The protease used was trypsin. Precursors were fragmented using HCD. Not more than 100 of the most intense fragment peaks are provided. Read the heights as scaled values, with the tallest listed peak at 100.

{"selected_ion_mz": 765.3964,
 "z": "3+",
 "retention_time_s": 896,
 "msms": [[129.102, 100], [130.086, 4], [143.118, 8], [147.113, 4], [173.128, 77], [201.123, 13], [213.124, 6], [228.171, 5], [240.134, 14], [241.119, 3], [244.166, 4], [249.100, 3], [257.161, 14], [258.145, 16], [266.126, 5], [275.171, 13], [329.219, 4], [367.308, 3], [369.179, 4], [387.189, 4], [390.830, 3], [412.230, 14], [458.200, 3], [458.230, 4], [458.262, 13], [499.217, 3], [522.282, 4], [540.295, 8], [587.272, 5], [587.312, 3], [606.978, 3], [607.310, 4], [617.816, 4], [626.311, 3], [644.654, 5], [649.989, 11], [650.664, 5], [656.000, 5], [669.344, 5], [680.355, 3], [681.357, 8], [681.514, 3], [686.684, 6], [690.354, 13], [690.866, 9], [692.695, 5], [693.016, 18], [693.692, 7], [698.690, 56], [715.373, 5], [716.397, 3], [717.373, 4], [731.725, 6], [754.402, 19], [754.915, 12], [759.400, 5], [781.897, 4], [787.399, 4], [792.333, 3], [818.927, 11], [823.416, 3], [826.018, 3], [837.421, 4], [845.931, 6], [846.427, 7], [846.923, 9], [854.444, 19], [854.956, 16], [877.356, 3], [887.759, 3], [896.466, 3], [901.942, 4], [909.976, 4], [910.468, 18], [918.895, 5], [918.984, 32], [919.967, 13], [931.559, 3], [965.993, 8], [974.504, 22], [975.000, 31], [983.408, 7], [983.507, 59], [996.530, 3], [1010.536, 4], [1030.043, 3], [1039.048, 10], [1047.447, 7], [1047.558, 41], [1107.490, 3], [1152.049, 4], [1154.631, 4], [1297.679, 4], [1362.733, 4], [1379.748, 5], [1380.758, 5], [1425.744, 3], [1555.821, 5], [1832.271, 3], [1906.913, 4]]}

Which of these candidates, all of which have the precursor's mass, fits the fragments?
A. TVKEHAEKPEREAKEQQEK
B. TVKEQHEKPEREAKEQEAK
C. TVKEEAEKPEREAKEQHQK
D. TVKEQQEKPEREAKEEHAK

The answer is TVKEEAEKPEREAKEQHQK, option C.

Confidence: near certain, 99%
Explained peaks: y1-H2O at 129.102, a2 at 173.128, y17(3+) at 698.690, y14(2+) at 854.444, y12(2+) at 754.402, y15-NH3(2+) at 910.468, y2-NH3 at 258.145, y2-H2O at 257.161, y3 at 412.230, y11(2+) at 690.354, b4 at 458.262, y2 at 275.171, b2 at 201.123, y13(2+) at 818.927, y14-NH3(2+) 13C2 at 846.923, y11-H2O(2+) at 681.357, y4 at 540.295, y14-NH3(2+) 13C at 846.427, y14-NH3(2+) at 845.931, y5 at 669.344, precursor-H2O(3+) at 759.400, y1 at 147.113, y15-H2O(2+) at 909.976, y4-H2O at 522.282, b11 at 1297.679, b7 at 787.399, KEE-H2O internal at 369.179, KEE internal at 387.189, y1-NH3 at 130.086, b3 at 329.219, b5 at 587.312